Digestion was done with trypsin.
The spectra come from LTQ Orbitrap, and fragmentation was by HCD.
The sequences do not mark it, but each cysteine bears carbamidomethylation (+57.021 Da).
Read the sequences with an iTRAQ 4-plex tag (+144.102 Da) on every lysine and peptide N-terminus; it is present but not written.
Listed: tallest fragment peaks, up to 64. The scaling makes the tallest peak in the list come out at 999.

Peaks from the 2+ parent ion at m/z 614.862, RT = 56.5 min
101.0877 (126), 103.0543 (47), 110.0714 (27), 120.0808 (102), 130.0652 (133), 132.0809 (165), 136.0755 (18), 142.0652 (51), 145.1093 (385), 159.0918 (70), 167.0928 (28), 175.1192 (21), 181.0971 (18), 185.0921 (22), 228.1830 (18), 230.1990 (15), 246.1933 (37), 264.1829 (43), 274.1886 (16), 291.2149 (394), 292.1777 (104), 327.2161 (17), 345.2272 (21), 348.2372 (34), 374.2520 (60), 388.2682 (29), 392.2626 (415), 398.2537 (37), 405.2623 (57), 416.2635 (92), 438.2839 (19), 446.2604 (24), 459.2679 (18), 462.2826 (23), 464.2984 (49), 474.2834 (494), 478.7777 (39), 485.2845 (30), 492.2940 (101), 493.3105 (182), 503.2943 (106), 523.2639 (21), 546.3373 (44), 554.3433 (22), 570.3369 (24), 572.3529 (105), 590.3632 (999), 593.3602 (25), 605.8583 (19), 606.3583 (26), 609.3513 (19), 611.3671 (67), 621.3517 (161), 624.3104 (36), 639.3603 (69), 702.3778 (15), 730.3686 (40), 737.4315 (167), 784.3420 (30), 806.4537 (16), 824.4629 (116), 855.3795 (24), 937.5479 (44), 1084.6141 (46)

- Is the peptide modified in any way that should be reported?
  None to report.

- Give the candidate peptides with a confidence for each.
  FLSFPTTK (confidence 99%)

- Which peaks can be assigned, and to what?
  120.0808 (immonium F); 145.1093 (whole tag); 264.1829 (a1); 274.1886 (y1-17); 291.2149 (y1); 292.1777 (b1); 374.2520 (y2-18); 392.2626 (y2); 405.2623 (b2); 464.2984 (a3); 474.2834 (b3-18); 492.2940 (b3); 493.3105 (y3); 572.3529 (y4-18); 590.3632 (y4); 605.8583 (precursor-18^2); 606.3583 (precursor-18^2 M+1); 611.3671 (a4); 621.3517 (b4-18); 639.3603 (b4); 737.4315 (y5); 806.4537 (y6-18); 824.4629 (y6); 937.5479 (y7)